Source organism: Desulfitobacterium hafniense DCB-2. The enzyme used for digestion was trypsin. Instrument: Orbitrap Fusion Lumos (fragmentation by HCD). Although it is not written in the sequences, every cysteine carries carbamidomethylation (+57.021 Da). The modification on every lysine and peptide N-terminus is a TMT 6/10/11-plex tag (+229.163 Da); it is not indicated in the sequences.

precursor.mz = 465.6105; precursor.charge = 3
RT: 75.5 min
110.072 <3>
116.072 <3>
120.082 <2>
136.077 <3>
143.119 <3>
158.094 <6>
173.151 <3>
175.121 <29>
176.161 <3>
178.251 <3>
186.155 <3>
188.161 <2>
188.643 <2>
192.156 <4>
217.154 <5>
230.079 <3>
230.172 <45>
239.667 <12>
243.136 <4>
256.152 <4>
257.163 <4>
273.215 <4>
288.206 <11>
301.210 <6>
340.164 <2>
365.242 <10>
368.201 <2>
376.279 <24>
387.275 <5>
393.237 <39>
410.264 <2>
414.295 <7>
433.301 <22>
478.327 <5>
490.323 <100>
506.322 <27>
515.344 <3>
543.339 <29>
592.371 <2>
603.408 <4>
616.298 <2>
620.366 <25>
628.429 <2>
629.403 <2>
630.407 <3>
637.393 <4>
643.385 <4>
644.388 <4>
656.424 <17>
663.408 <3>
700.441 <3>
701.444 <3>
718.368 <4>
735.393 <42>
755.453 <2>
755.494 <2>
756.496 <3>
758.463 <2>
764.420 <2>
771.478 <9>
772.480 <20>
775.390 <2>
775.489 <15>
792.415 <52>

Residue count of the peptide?
It has 9 residues.

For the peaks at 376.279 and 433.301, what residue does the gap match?
Gap of 57.022 observed, consistent with residue mass 57.021 for glycine (G).

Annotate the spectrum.
  376.279 y1 +K
  188.643 y1++
  433.301 y2 +G
  217.154 y2++
  490.323 y3 +G
  603.408 y4 +L
  393.237 b1 +Y
  506.322 b2 +I
  620.366 b3 +N
  735.393 b4 +D
  792.415 b5 +G
  718.368 b4-NH3
  775.390 b5-NH3
  365.242 a1
  478.327 a2
  592.371 a3
  764.420 a5
  230.079 ND internal
  136.077 imm Y
  230.172 tag ion

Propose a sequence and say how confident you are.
{"YINDGLGGK": 0.99}

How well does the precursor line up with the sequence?
theoretical_mz=465.6063; error=+9.0 ppm.

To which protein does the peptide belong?
Formate--tetrahydrofolate ligase 2 (fhs2, Q24ZZ8), residues 178 to 186.